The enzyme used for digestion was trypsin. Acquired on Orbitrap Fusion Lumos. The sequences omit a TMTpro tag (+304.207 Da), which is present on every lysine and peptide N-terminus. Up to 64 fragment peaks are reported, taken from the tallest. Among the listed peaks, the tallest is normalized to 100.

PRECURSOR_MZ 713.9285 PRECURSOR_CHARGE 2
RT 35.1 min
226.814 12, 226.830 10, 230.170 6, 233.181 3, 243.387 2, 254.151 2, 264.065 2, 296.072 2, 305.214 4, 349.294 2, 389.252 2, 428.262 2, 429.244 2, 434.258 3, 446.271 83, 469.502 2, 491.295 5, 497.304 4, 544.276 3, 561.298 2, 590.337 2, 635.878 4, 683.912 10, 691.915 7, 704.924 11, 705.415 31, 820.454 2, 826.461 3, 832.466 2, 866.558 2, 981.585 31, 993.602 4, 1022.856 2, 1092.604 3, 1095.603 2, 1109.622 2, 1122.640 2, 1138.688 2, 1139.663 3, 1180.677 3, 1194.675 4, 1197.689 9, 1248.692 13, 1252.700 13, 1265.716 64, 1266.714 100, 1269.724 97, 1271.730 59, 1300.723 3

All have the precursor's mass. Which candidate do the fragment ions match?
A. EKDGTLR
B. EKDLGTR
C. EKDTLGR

Option: A; peptide: EKDGTLR.

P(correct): 0.98
Identified fragments: [(305.214, "intact tag"), (389.252, "y3"), (428.262, "y4-H2O"), (429.244, "y4-NH3"), (434.258, "b1"), (446.271, "y4"), (497.304, "y6^2"), (544.276, "y5-NH3"), (561.298, "y5"), (704.924, "prec-H2O^2"), (705.415, "prec-NH3^2"), (866.558, "b2"), (981.585, "b3"), (993.602, "y6"), (1139.663, "b5")]